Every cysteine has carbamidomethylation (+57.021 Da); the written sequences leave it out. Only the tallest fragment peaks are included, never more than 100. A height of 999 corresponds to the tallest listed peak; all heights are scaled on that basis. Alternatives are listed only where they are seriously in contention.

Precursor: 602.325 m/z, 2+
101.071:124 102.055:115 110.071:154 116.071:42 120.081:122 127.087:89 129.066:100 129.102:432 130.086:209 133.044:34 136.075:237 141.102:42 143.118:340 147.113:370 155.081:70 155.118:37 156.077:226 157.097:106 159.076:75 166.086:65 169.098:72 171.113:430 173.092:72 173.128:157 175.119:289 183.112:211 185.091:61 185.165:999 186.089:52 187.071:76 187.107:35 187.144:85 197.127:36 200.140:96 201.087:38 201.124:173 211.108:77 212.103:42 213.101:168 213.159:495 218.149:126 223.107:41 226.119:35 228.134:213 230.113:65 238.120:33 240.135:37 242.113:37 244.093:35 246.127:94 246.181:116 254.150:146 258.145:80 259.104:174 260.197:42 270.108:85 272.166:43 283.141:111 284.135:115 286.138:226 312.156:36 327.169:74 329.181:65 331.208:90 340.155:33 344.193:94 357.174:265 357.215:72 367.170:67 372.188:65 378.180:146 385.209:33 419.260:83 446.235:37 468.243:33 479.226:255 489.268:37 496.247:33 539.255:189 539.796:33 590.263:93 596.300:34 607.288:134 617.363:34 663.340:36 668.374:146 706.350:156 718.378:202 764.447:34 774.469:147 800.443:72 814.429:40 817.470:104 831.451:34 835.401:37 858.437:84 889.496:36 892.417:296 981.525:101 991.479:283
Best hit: VIVGEVQTCAK (99%)
Mods: only the fixed ones
Formula: C51H90N14O17S
Backbone bonds with an ion: 9 of 10
Precursor neutral mass: 1202.635 Da
Peak labels: 101.071 (imm. Q), 102.055 (imm. E), 129.102 (y_1-H2O), 130.086 (y_1-NH3), 133.044 (imm. C(cam)), 147.113 (y_1), 185.165 (a_2), 200.140 (y_2-H2O), 201.124 (y_2-NH3), 213.159 (b_2), 218.149 (y_2), 286.138 (int(VGE)), 329.181 (int(VQT)), 357.174 (int(EVQ)), 378.180 (y_3), 385.209 (int(VGEV)), 479.226 (y_4), 496.247 (y_9++), 590.263 (y_5-NH3), 607.288 (y_5), 706.350 (y_6), 835.401 (y_7), 892.417 (y_8), 991.479 (y_9)

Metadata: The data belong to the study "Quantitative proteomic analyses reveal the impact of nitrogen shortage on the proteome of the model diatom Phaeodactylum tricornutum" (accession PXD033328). Taxonomy: Phaeodactylum tricornutum. 20 µg protein stacked in NuPAGE gel, in-gel trypsin digestion, tip-based strong cation exchange into 4 fractions, C18 desalting; nanoLC (Reprosil C18, 140 min gradient) on Q Exactive HF, data-dependent MS/MS. Recorded for this sample: strain: Pt1 CCMP2561; material: cells; time: 7 days. Cleaved with trypsin. Instrument used: Q Exactive HF. Fragmentation used: HCD.